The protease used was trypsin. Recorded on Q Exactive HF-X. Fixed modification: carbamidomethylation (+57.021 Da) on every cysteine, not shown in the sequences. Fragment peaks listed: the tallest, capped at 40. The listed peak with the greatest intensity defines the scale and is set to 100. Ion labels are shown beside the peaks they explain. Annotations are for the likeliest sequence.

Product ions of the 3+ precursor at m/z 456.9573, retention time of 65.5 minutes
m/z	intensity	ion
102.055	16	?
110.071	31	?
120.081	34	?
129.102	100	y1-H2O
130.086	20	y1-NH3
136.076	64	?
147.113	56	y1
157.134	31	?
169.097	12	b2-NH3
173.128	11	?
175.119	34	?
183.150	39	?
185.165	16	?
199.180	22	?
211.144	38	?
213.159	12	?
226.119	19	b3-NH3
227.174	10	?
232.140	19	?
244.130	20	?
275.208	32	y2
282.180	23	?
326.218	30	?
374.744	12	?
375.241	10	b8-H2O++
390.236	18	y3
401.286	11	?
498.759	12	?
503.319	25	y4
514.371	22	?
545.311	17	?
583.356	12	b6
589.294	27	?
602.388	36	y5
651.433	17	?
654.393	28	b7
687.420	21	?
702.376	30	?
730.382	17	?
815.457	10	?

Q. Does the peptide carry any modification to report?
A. No, nothing to report.

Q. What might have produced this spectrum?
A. GKGLLNAIVIDKK - 99%

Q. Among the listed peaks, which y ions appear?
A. y1, y2, y3, y4 and y5.

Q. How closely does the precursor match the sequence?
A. Error in ppm: 0.0 (calculated m/z 456.9573).